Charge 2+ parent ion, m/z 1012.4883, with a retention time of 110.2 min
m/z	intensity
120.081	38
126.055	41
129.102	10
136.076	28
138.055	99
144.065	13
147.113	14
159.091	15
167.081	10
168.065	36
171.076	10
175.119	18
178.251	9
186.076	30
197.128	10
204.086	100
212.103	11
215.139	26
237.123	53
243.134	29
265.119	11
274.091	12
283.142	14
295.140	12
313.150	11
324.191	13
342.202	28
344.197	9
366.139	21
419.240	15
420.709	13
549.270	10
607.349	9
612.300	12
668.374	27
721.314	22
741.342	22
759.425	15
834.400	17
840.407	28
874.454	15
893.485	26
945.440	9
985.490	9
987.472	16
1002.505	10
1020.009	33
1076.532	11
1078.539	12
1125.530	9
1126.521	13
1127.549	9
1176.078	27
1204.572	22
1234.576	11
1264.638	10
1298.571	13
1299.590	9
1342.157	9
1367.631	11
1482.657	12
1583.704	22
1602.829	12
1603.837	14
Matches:
1) EIVVTDYSDQN(deam)LQELEK, probability 98%
PTMs: deamidation on N11
Chemical formula: C87H138N20O35
Precursor error: -0.6 ppm
Intensity explained: 21%
Protein match: Nicotinamide N-methyltransferase (NNMT, P40261)
Position in protein: 80-96
Taxon: Homo sapiens
Precursor neutral mass: 2022.962 Da
Order not shown by the fragments: E1-I2, S8-D9, L12-E16
Fragment annotation: y1 at 147.113; y6 at 759.425; y7 at 874.454; y8 at 1002.505; y10 at 1204.572; y11 at 1367.631; y12 at 1482.657; y13 at 1583.704; b2 at 243.134; b3 at 342.202; y1-H2O at 129.102; y8-NH3 at 985.490; b3-H2O at 324.191; a2 at 215.139; immonium Y at 136.076

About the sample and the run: The sample was obtained from Homo sapiens. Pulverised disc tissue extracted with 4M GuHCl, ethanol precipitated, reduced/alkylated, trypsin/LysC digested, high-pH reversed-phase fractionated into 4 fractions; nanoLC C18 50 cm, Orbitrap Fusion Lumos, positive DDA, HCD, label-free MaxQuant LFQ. Sample details: material: intervertebral disc; extract: 4M guanidine hydrochloride extract, tryptic peptides; fraction: high pH reversed-phase fraction 2. enzyme=trypsin. Acquired on Orbitrap Fusion Lumos with HCD.